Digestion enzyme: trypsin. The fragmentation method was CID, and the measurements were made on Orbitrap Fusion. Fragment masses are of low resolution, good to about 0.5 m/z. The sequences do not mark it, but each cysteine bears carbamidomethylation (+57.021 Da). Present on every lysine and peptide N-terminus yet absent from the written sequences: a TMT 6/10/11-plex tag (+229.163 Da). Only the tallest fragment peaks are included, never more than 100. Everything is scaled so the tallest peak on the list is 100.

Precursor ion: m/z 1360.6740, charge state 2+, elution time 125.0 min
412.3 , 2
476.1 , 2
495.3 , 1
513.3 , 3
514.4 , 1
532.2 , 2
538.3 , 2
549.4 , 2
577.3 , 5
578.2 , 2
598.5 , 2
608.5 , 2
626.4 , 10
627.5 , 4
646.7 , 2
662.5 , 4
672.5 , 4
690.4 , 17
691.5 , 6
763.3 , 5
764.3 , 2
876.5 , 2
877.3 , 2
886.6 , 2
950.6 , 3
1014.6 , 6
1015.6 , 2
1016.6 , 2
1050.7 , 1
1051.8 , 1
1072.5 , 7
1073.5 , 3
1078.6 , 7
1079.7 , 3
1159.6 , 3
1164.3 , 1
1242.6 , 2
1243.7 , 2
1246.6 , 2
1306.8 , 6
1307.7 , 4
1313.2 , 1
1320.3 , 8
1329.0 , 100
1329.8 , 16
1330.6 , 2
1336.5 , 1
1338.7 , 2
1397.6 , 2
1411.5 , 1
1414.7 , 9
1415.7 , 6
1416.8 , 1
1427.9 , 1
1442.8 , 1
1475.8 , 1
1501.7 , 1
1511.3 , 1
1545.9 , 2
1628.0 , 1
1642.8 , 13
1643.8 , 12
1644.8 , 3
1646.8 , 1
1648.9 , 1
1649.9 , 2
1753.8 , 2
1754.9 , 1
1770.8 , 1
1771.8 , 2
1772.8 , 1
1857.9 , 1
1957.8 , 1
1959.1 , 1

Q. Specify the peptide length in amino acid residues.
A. 23 residues.

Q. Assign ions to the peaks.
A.
577.3 → b3
578.2 → b3 isotope
662.5 → a4
672.5 → b4-H2O
690.4 → b4
691.5 → b4 isotope
763.3 → y7
764.3 → y7 isotope
876.5 → y8
877.3 → y8 isotope
950.6 → b6
1072.5 → y10
1073.5 → y10 isotope
1078.6 → b7
1079.7 → b7 isotope
1159.6 → y11
1246.6 → y12
1306.8 → b9
1307.7 → b9 isotope
1414.7 → y14
1415.7 → y14 isotope
1642.8 → y16
1643.8 → y16 isotope

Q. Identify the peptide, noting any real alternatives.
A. VM[+15.9949]TIPYQPMPASSPVICAGGQDR (99%)

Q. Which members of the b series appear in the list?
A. b3, b4, b6, b7 and b9.